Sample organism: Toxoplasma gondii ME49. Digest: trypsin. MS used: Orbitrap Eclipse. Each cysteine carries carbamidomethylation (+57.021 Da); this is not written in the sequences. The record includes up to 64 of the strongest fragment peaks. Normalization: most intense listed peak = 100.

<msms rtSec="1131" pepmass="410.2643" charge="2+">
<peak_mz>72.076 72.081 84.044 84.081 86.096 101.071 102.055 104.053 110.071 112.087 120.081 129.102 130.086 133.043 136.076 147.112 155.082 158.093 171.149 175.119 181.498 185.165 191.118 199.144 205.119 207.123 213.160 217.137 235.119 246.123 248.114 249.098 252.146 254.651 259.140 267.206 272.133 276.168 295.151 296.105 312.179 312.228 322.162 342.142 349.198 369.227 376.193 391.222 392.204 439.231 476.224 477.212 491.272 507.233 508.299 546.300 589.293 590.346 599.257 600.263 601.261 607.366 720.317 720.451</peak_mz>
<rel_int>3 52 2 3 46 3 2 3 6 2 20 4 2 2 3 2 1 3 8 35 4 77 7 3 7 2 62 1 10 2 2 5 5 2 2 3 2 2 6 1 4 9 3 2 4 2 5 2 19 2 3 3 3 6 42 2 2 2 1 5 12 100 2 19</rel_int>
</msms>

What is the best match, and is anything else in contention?
VLVVPHR (very strong, 99%)

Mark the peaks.
72.081 immonium V
86.096 immonium L/I
110.071 immonium H
112.087 immonium R-NH3
158.093 y1-NH3
171.149 internal VV-CO
175.119 y1
185.165 a2
199.144 internal VV
207.123 internal PH-CO
213.160 b2
235.119 internal PH
254.651 y4(2+)
295.151 y2-NH3
312.179 y2
312.228 b3
391.222 y3-H2O
392.204 y3-NH3
491.272 y4-NH3
508.299 y4
590.346 y5-NH3
607.366 y5
720.451 y6

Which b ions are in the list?
b2 and b3.

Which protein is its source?
rRNA 2'-O-methyltransferase fibrillarin (TGME49_311430, A0A125YVR6), residues 69 to 75.

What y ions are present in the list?
y1, y2, y4, y5 and y6.